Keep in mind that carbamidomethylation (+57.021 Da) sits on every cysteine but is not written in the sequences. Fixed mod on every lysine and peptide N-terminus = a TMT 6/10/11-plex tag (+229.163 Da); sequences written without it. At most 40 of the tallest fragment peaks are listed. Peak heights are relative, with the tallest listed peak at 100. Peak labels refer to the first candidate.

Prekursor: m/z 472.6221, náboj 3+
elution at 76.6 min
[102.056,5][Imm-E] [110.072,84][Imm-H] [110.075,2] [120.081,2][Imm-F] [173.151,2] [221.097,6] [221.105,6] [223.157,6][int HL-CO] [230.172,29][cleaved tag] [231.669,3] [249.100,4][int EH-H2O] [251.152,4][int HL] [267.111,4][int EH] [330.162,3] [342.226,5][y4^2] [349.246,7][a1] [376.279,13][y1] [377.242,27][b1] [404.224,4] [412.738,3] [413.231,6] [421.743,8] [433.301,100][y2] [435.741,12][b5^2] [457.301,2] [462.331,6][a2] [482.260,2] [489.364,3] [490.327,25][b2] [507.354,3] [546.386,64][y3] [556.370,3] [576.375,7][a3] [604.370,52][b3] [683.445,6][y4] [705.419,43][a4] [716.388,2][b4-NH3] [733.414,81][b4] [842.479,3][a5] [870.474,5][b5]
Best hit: FINEHLGK (0.99)
Mods: only the fixed ones
Formula: C60[13C]8H108N14[15N]2O16
Calculated monoisotopic mass: 1414.8338 Da
Precursor mass error: +7.5 ppm
Bonds covered: 7 of 7
Organism: Desulfitobacterium hafniense
Observed mass: 1414.844 Da

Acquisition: Organism(s): Desulfitobacterium hafniense DCB-2. Peptides were produced with trypsin as the protease. Fragmentation: HCD; instrument: Orbitrap Fusion Lumos.